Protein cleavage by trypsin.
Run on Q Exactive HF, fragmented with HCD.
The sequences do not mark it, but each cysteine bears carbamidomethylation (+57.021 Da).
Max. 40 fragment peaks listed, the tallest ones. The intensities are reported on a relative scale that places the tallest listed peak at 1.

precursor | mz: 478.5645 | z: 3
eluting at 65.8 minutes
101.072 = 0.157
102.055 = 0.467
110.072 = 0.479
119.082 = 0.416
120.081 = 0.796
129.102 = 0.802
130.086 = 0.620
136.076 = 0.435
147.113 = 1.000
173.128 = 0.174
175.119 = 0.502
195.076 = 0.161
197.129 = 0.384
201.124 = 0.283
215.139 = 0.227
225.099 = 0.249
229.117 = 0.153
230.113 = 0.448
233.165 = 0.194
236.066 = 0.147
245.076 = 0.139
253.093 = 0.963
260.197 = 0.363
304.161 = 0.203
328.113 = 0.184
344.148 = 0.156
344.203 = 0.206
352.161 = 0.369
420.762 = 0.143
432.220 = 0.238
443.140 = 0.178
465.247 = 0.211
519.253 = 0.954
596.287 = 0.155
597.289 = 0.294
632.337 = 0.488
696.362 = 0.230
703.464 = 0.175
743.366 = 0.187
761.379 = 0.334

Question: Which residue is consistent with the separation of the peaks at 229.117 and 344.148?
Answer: Measured gap 115.031 versus residue mass 115.027: a match to aspartate (D).

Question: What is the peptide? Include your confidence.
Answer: LDDETVELSQER [very high, 99%]

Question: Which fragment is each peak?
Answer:
imm. Q 101.072
imm. E 102.055
y_1 175.119
a_2 201.124
b_2 229.117
y_2 304.161
b_3 344.148
y_3 432.220
y_4 519.253
y_5 632.337
y_6-H2O 743.366
y_6 761.379

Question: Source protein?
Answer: Aminopeptidase-like protein AC3.5 (AC3.5, Q17405, Caenorhabditis elegans), residues 663 to 674.